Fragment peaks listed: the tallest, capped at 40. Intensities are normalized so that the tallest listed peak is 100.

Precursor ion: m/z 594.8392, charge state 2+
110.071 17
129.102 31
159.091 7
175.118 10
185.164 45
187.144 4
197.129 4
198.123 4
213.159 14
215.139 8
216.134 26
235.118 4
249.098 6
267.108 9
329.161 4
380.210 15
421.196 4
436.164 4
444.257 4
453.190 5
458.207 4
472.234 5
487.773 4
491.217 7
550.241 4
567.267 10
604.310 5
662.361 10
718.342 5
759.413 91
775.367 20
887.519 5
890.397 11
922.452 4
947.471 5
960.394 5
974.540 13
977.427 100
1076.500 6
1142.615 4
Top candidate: ITSKPPVQYR, probability 99%
Mods: none
Theoretical neutral mass: 1187.6663 Da
Precursor error: -2.0 ppm
Intensity explained: 30%
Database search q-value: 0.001
From protein: Phospholipase ABHD3 (ABHD3, Q8WU67)
Position in protein: 99-108
Organism: Homo sapiens
Precursor neutral mass: 1187.664 Da
Order not fixed by the main ion series: I1-T2, P6-Y9
Ions assigned: 175.118 = y1, 187.144 = a2, 197.129 = b2-H2O, 215.139 = b2, 380.210 = y6 2+, 444.257 = y7 2+, 487.773 = y8 2+, 662.361 = y5, 759.413 = y6, 974.540 = y8

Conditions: The sample comes from Homo sapiens. Recorded for this sample: material: retinal pigment epithelium, organelle-enriched fraction; clinical group: no AMD (Minnesota Grading System stage 1). Digestion enzyme: trypsin. The instrument used was Orbitrap Fusion Lumos.